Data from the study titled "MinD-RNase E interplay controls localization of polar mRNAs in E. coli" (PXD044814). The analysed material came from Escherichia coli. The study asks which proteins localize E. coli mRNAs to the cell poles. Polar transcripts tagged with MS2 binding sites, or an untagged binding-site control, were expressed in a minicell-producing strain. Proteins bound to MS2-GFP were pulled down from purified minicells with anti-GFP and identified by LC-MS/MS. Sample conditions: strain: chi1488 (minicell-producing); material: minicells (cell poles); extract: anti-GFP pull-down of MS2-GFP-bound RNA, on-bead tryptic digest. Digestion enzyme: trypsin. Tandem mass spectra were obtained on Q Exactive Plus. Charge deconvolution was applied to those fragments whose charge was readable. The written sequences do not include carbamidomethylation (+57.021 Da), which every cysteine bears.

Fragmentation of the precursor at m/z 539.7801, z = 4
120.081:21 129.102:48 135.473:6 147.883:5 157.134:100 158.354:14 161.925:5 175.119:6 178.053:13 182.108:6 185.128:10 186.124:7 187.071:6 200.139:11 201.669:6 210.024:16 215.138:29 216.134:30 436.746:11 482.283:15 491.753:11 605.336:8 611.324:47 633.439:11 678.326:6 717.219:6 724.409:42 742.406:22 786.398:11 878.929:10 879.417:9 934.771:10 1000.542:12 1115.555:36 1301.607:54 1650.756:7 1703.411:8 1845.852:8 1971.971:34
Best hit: AISKINDLDADEFLEHVAR, confident
Share of listed intensity explained: 62%
Backbone bonds with an ion: 9 of 18
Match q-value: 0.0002
Protein match: Endo-type membrane-bound lytic murein transglycosylase A (emtA, P0C960)
Taxon: Escherichia coli
Observed mass: 2155.091 Da
Order not fixed by the main ion series: A1-I2, S3-K4, I5-D7, D9-A10, D11-F13, H16-A18
Peaks accounted for:
  175.119 y1
  482.283 y4
  611.324 y5
  724.409 y6
  1115.555 y9
  1301.607 y11
  878.929 y15++
  1971.971 y17
  185.128 b2
  742.406 b7
  491.753 y8-H2O++
  157.134 a2
  187.071 int(DA)
  216.134 int(SK)
  120.081 imm F